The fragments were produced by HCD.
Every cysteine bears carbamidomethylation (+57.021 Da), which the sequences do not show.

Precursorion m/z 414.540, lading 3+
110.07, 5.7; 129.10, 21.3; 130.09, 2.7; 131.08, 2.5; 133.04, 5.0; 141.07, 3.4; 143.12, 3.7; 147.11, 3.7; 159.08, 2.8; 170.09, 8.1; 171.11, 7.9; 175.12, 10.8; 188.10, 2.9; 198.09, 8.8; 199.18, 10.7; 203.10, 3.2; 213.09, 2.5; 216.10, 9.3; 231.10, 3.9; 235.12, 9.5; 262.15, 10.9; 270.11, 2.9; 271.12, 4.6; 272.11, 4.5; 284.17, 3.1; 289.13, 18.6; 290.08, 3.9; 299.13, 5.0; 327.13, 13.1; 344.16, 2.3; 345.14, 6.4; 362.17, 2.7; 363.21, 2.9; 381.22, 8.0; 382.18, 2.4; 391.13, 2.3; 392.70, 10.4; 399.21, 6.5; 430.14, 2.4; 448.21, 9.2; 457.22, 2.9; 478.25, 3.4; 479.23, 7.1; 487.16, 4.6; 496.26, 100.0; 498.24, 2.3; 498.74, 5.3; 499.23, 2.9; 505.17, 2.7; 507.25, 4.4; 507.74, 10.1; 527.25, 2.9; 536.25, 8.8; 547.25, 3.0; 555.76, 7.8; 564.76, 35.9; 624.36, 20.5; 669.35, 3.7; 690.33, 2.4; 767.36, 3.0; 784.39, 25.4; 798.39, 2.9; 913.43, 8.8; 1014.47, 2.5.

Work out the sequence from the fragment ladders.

Precursor (3+) at m/z 414.540: neutral mass 1240.598 Da.

From a start of water plus a proton (19.018), the y ions read from the C-terminal end:
y1 175.12: +156.10 = R
y2 262.15: +87.03 = S
y3 399.21: +137.06 = H
y4 496.26: +97.05 = P
y5 624.36: +128.10 = K
y6 784.39: +160.03 = C(+57.02)
y7 913.43: +129.04 = E
y8 1014.47: +101.04 = T
Step from the last y ion to MH+: 227.14 = a mass that would fit A + R, or L/I + N, or Q + V

What the steps support is [gap 227.14]TECKPHSR; they leave the rest open.

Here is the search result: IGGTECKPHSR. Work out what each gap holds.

227.14 Da is IGG, whose residues add up to 227.127.
Whole peptide: calculated 1240.598 Da, measured 1240.598.

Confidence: 0.99
Peak labels: 110.07 immonium H, 131.08 internal GT-CO, 133.04 immonium C(cam), 141.07 internal GT-H2O, 143.12 a2, 159.08 internal GT, 171.11 b2, 175.12 y1, 198.09 internal GGT-H2O, 203.10 internal TE-CO, 213.09 internal TE-H2O, 216.10 internal GGT, 231.10 internal TE, 235.12 internal PH, 262.15 y2, 289.13 internal CK, 290.08 internal EC, 345.14 internal GGTE, 363.21 internal KPH, 382.18 y3-NH3, 391.13 internal TEC, 392.70 y6++, 399.21 y3, 448.21 y7-H2O++, 457.22 y7++, 478.25 y4-H2O, 479.23 y4-NH3, 496.26 y4, 498.74 y8-H2O++, 499.23 y8-NH3++, 507.74 y8++, 527.25 y9-H2O++, 536.25 y9++, 555.76 y10-H2O++, 564.76 y10++, 624.36 y5, 767.36 y6-NH3, 784.39 y6, 913.43 y7, 1014.47 y8